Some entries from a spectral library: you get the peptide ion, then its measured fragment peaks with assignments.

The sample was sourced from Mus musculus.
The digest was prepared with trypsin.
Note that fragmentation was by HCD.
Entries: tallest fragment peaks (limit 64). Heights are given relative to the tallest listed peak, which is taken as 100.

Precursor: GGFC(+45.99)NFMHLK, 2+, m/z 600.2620
ion 147.113: 17 (y1) / ion 159.076: 12 / ion 175.119: 7 / ion 177.102: 6 / ion 187.071: 13 /
ion 187.144: 4 / ion 217.097: 5 / ion 244.093: 10 / ion 251.150: 10 (internal HL) / ion 254.150: 5 /
ion 260.197: 20 (y2) / ion 262.118: 26 (b3) / ion 263.069: 4 / ion 264.047: 5 (internal C(+45.99)N) / ion 269.078: 10 /
ion 269.106: 5 (internal MH) / ion 299.135: 5 / ion 317.146: 4 / ion 327.130: 32 / ion 345.141: 20 /
ion 382.190: 5 (internal MHL) / ion 383.121: 4 (a4) / ion 397.256: 28 (y3) / ion 411.116: 7 (b4) / ion 412.219: 7 /
ion 416.176: 7 (internal FMH) / ion 440.214: 12 / ion 469.706: 12 (y7^2+) / ion 480.137: 4 / ion 484.230: 4 /
ion 498.303: 6 / ion 501.315: 9 / ion 508.131: 6 (b5-NH3) / ion 511.253: 4 / ion 528.296: 23 (y4) /
ion 529.263: 4 / ion 529.293: 4 / ion 530.220: 4 (internal NFMH) / ion 543.240: 15 (y8^2+) / ion 571.750: 5 (y9^2+) /
ion 591.334: 5 / ion 591.749: 6 (p-NH3^2+) / ion 614.398: 6 / ion 628.367: 6 / ion 643.303: 5 /
ion 655.200: 5 (b6-NH3) / ion 670.310: 8 / ion 671.419: 62 / ion 675.365: 26 (y5) / ion 679.214: 9 /
ion 742.457: 100 / ion 772.382: 6 (y6-NH3) / ion 789.407: 43 (y6) / ion 792.299: 11 / ion 803.450: 4 /
ion 805.456: 5 / ion 855.541: 39 / ion 921.377: 8 (y7-NH3) / ion 938.404: 73 (y7) / ion 940.322: 6 (b8) /
ion 956.587: 5 / ion 1013.609: 11 / ion 1053.408: 6 (b9) / ion 1085.474: 4 (y8)
ID confidence: 99%

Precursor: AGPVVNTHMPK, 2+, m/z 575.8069
ion 84.081: 20 (imm K-NH3) / ion 86.097: 16 / ion 101.071: 9 (a2) / ion 110.071: 12 (imm H) / ion 127.087: 9 (internal GP-CO) /
ion 129.066: 9 (b2) / ion 129.102: 22 (y1-H2O) / ion 130.086: 4 (y1-NH3) / ion 147.113: 18 (y1) / ion 149.023: 3 /
ion 155.081: 15 (internal GP) / ion 156.076: 3 / ion 169.134: 69 (internal PV-CO) / ion 175.071: 4 / ion 175.119: 12 /
ion 185.056: 3 / ion 187.144: 9 / ion 197.129: 30 (internal PV) / ion 198.087: 4 / ion 200.103: 3 /
ion 204.134: 4 / ion 208.259: 8 / ion 208.271: 38 / ion 226.119: 37 (b3) / ion 226.155: 18 (y2-H2O) /
ion 244.166: 69 (y2) / ion 254.150: 9 (internal GPV) / ion 269.107: 6 (internal HM) / ion 296.197: 3 (internal PVV) / ion 297.193: 31 (a4) /
ion 300.083: 9 / ion 303.302: 16 / ion 318.094: 14 / ion 325.187: 20 (b4) / ion 353.157: 9 (internal NTH) /
ion 375.207: 19 (y3) / ion 390.196: 3 / ion 396.260: 11 (a5) / ion 402.214: 10 / ion 413.715: 4 (y7^2+) /
ion 424.255: 3 (b5) / ion 484.198: 17 (internal NTHM) / ion 503.262: 9 (y9-NH3^2+) / ion 511.776: 100 (y9^2+) / ion 531.777: 3 (y10-NH3^2+) /
ion 540.287: 43 (y10^2+) / ion 555.273: 4 / ion 583.267: 25 / ion 612.349: 7 / ion 613.313: 10 (y5) /
ion 648.347: 8 (internal PVVNTH) / ion 677.312: 3 / ion 682.333: 11 / ion 727.356: 50 (y6) / ion 734.332: 26 /
ion 776.407: 7 (b8) / ion 779.387: 15 / ion 808.413: 4 (y7-H2O) / ion 809.397: 3 (y7-NH3) / ion 826.425: 96 (y7) /
ion 836.407: 3 / ion 907.446: 11 (b9) / ion 925.494: 27 (y8) / ion 1022.541: 7 (y9)
ID confidence: 99%

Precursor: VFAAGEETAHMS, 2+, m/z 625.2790
ion 101.071: 6 / ion 102.055: 7 (imm E) / ion 104.053: 2 (imm M) / ion 110.071: 20 (imm H) / ion 115.087: 8 (internal AA-CO) /
ion 120.081: 75 (imm F) / ion 129.102: 8 / ion 130.086: 3 / ion 136.076: 12 / ion 143.081: 7 (internal AA) /
ion 147.112: 10 / ion 173.128: 3 / ion 175.118: 8 / ion 187.071: 3 (internal GE) / ion 187.107: 3 /
ion 191.118: 9 (internal FA-CO) / ion 207.047: 35 / ion 207.060: 6 / ion 209.103: 2 (internal AH) / ion 219.113: 13 (internal FA) /
ion 219.149: 100 (a2) / ion 235.143: 8 / ion 247.144: 76 (b2) / ion 263.138: 9 / ion 269.106: 6 (internal HM) /
ion 290.149: 7 (internal FAA) / ion 303.301: 16 / ion 310.151: 2 (internal TAH) / ion 318.181: 39 (b3) / ion 338.182: 5 /
ion 361.221: 2 / ion 374.149: 32 (y3) / ion 445.185: 8 (y4) / ion 503.701: 3 / ion 504.703: 6 /
ion 516.275: 5 / ion 546.233: 10 (y5) / ion 559.237: 3 / ion 561.775: 7 / ion 570.781: 19 /
ion 592.782: 3 / ion 597.262: 2 / ion 602.799: 3 / ion 663.323: 2 / ion 668.299: 6 /
ion 675.276: 11 (y6) / ion 692.335: 5 / ion 696.293: 7 / ion 739.337: 2 / ion 756.293: 9 /
ion 767.333: 13 / ion 770.438: 5 / ion 777.361: 5 / ion 804.316: 5 (y7) / ion 827.332: 10 /
ion 861.340: 44 (y8) / ion 881.397: 2 / ion 889.399: 7 / ion 898.373: 13 / ion 932.378: 35 (y9) /
ion 985.405: 2 (y10-H2O) / ion 988.469: 8 / ion 1003.414: 51 (y10) / ion 1150.479: 5 (y11)
ID confidence: 99%

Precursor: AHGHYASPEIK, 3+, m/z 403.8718
ion 84.045: 5 (imm E-H2O) / ion 84.081: 19 (imm K-NH3) / ion 86.097: 25 (imm L/I) / ion 102.055: 7 (imm E) / ion 110.072: 23 (imm H) /
ion 120.081: 16 / ion 129.102: 45 (y1-H2O) / ion 130.087: 26 (y1-NH3) / ion 136.076: 100 (imm Y) / ion 141.102: 4 /
ion 147.113: 37 (y1) / ion 167.093: 4 (internal HG-CO) / ion 173.093: 4 / ion 175.119: 6 / ion 178.087: 9 /
ion 181.109: 5 (a2) / ion 185.092: 9 (internal SP) / ion 188.098: 7 / ion 192.077: 6 / ion 195.088: 12 (internal HG) /
ion 199.108: 6 (internal PE-CO) / ion 207.113: 5 / ion 208.323: 18 / ion 209.103: 14 (b2) / ion 223.108: 16 /
ion 227.103: 19 (internal PE) / ion 243.650: 5 (y4^2+) / ion 251.103: 5 / ion 260.197: 28 (y2) / ion 266.126: 7 (b3) /
ion 269.631: 7 / ion 283.628: 19 (b5^2+) / ion 303.298: 9 / ion 305.148: 4 / ion 314.135: 15 (internal SPE) /
ion 319.146: 6 (b6^2+) / ion 321.171: 40 / ion 340.187: 4 (internal PEI) / ion 345.534: 4 / ion 353.657: 12 (b7-H2O^2+) /
ion 362.662: 9 (b7^2+) / ion 375.189: 9 / ion 380.193: 8 (y10^3+) / ion 405.709: 13 / ion 420.745: 4 /
ion 428.274: 6 / ion 432.726: 51 / ion 454.236: 15 / ion 469.273: 10 / ion 472.741: 6 /
ion 481.252: 56 / ion 486.293: 17 (y4) / ion 501.257: 4 (y9^2+) / ion 515.319: 9 / ion 524.768: 14 /
ion 566.250: 7 (b5) / ion 573.328: 17 (y5) / ion 644.363: 13 (y6) / ion 660.298: 7 / ion 706.305: 12 (b7-H2O) /
ion 724.317: 7 (b7) / ion 807.428: 7 (y7) / ion 810.411: 6 / ion 950.417: 5 (b9)
ID confidence: 99%